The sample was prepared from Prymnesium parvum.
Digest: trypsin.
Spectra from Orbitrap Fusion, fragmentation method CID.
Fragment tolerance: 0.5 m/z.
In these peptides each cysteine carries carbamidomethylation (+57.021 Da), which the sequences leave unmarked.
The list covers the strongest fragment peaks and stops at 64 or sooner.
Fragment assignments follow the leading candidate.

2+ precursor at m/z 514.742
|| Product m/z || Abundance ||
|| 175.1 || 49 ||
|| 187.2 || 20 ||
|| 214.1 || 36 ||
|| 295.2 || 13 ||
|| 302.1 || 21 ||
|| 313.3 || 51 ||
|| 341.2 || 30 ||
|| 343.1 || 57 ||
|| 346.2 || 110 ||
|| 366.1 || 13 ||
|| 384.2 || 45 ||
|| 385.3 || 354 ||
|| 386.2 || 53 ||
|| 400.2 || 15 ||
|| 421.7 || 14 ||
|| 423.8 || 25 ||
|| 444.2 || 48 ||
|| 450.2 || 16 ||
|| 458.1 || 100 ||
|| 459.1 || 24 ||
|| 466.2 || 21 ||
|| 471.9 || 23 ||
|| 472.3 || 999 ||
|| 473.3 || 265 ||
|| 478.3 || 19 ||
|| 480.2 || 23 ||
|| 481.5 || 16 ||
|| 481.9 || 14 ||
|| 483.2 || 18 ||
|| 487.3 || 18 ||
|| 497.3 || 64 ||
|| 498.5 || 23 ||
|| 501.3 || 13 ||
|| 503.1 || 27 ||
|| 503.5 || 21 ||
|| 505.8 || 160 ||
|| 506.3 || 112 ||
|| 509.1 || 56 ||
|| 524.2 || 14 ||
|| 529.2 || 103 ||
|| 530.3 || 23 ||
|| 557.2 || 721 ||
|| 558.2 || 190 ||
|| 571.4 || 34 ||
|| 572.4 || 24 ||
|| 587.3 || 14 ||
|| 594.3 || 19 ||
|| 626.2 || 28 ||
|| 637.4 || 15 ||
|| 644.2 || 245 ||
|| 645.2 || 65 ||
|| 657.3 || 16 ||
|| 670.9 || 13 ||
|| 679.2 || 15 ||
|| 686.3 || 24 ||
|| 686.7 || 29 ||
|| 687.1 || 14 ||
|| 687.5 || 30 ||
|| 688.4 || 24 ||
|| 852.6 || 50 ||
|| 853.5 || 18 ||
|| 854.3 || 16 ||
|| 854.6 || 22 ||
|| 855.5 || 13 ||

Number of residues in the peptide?
It contains 9 residues.

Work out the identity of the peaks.
y1 = 175.1; b3 = 343.1; y3 = 385.3; y3 M+1 = 386.2; y7++ = 423.8; b4 = 458.1; b4 M+1 = 459.1; y4 = 472.3; y4 M+1 = 473.3; prec-H2O++ = 505.8; a5 = 529.2; b5 = 557.2; b5 M+1 = 558.2; y5 = 571.4; b6-H2O = 626.2; b6 = 644.2; b6 M+1 = 645.2; y6 = 686.3

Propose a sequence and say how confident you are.
* [Gln->pyro-Glu]-QACDVSPIR (0.99)

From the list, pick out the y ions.
y1, y3, y4, y5, y6 and y7.

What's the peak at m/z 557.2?
m/z: 557.2 | Ion: b5 | Description: the first 5 residues (QACDV), charge 1+

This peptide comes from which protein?
Small ribosomal subunit protein uS7 domain-containing protein (AB1Y20_010443, A0AB34IPS4), residues 128 to 136.